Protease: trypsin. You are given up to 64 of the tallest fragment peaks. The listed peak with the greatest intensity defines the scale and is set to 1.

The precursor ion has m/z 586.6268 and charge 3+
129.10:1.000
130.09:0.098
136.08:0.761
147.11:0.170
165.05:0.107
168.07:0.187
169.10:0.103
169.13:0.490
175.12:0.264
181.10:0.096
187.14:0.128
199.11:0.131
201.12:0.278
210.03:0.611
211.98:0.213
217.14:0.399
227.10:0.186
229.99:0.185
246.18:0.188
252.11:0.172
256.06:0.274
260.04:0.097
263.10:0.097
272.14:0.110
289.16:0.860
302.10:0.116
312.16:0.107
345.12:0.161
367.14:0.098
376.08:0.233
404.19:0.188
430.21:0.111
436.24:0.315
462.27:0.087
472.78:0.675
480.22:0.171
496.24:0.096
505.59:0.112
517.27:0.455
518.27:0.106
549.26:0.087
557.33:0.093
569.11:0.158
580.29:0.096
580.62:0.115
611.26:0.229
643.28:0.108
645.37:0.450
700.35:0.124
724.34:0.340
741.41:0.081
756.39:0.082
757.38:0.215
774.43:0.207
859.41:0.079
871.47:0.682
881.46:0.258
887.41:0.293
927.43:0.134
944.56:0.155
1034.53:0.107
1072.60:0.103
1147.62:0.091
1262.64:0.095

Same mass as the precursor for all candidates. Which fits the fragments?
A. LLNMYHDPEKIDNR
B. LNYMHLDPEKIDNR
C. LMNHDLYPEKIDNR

The answer is LMNHDLYPEKIDNR, option C.

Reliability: 0.99
Peaks accounted for:
ion	m/z
imm Y	136.08
y1+	175.12
internal PE-CO	199.11
a2+	217.14
internal PE	227.10
internal NH	252.11
y2-NH3+	272.14
y2+	289.16
internal NHD	367.14
y3+	404.19
y7++	436.24
internal NHDL	480.22
b4+	496.24
y4+	517.27
p-H2O+++	580.62
b5+	611.26
y5+	645.37
y11++	700.35
b6+	724.34
y12++	757.38
a7+	859.41
y7+	871.47
b7+	887.41
y8+	1034.53
y9+	1147.62
y10+	1262.64